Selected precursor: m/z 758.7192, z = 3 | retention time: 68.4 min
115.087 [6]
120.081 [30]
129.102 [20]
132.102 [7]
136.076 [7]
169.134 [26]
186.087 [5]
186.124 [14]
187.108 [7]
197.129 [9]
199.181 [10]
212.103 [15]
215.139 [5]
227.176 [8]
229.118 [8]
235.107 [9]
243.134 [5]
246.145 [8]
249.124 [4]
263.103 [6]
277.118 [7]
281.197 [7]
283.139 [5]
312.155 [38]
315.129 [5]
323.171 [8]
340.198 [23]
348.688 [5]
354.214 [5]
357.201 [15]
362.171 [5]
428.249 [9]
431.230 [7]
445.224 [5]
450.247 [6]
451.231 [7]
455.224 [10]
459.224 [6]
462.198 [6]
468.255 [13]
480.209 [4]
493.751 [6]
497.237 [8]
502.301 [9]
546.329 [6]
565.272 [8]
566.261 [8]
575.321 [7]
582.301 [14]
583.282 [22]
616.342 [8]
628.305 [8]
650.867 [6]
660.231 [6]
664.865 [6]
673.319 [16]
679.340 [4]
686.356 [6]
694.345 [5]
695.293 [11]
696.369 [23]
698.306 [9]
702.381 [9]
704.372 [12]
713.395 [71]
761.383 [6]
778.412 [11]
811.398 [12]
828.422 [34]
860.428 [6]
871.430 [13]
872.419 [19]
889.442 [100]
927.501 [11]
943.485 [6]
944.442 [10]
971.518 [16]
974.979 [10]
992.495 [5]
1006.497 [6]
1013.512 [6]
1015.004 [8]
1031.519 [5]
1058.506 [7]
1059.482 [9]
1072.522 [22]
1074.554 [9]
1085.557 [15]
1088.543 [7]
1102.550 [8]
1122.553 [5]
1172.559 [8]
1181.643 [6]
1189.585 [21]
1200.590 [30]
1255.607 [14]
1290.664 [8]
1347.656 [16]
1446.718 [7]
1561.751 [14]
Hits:
1. GKIEFEGQPVDFVDPNKQNL, 99%
Formula: C102H156N26O33; Monoisotopic mass: 2273.1328 Da; Mass error: +1.3 ppm; Share of listed intensity explained: 67%; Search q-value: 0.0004; Protein's organism: Homo sapiens; Neutral mass: 2273.136 Da; Order taken from the database: G1-K2, I3-E4, E6-G7, K17-Q18
Matched peaks: 132.102 [y1], 246.145 [y2], 502.301 [y4], 616.342 [y5], 713.395 [y6], 357.201 [y6^2], 828.422 [y7], 1074.554 [y9], 1189.585 [y10], 186.124 [b2], 428.249 [b4], 575.321 [b5], 761.383 [b7], 889.442 [b8], 445.224 [b8^2], 493.751 [b9^2], 1085.557 [b10], 1200.590 [b11], 1347.656 [b12], 1446.718 [b13], 1561.751 [b14], 1015.004 [b18^2], 229.118 [y2-17], 696.369 [y6-17], 348.688 [y6-17^2], 811.398 [y7-17], 1172.559 [y10-17], 281.197 [b3-18], 686.356 [b6-18], 871.430 [b8-18], 872.419 [b8-17], 1006.497 [b18-17^2], 169.134 [internal PV-28], 186.087 [internal GQ], 197.129 [internal PV], 212.103 [internal PN], 215.139 [internal IE-28], 235.107 [internal DF-28], 243.134 [internal IE], 249.124 [internal EF-28], 263.103 [internal DF], 277.118 [internal EF], 283.139 [internal GQP], 312.155 [internal PVD], 315.129 [internal EGQ], 340.198 [internal PNK], 362.171 [internal VDF], 455.224 [internal DPNK], 459.224 [internal PVDF], 462.198 [internal FEGQ], 468.255 [internal PNKQ], 582.301 [internal PNKQN], 673.319 [internal PVDFVD], 120.081 [immonium F]

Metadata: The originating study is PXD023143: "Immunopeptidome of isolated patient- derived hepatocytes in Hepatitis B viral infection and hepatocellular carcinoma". Species: Homo sapiens. Experimental condition: extract: HLA-I bound peptides (immunoprecipitation). The peptides under study were measured in the absence of a protease digestion step. Acquisition: HCD on Orbitrap Fusion Lumos.